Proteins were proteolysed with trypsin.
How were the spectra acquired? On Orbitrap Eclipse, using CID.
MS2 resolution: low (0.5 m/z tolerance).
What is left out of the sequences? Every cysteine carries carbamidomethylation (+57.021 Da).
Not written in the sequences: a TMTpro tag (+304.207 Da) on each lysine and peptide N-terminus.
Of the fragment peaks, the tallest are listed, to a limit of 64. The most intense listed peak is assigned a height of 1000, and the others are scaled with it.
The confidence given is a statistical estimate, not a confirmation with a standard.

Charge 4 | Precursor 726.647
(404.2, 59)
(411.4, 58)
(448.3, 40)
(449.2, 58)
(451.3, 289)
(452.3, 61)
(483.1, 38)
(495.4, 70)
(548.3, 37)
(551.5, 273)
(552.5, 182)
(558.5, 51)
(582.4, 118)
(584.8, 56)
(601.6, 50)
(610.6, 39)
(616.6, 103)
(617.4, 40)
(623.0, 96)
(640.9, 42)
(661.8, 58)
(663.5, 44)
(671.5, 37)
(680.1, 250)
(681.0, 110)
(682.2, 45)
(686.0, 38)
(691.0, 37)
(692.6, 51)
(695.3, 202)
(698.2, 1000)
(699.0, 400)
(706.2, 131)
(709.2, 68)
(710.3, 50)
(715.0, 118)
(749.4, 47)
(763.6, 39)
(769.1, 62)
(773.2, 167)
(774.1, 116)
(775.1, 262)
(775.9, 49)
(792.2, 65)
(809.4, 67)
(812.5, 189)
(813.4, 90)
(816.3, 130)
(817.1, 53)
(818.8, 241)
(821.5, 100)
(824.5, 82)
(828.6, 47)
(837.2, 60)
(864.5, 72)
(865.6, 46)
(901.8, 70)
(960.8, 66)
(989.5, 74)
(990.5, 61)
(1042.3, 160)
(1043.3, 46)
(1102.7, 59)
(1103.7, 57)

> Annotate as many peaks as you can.
404.2 is b1; 451.3 is y1; 452.3 is y1+i; 551.5 is b2; 582.4 is y2; 616.6 is b8(2+); 623.0 is y5(2+); 680.1 is y6(2+); 773.2 is y8(2+) or b11(2+); 812.5 is y4; 813.4 is y4+i; 821.5 is b12-H2O(2+); 837.2 is y9(2+); 989.5 is b6; 1102.7 is b7

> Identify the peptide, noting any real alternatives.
{"VFPPDEIEQVSNKDDMK": 0.99}

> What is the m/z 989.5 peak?
At m/z 989.5: b6, corresponding to the first 6 residues (VFPPDE), charge 1+.

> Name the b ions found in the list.
b1, b2, b6, b7 and b8.

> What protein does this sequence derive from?
Mitochondrial carrier homolog 1 (MTCH1, Q9NZJ7), residues 172 to 188.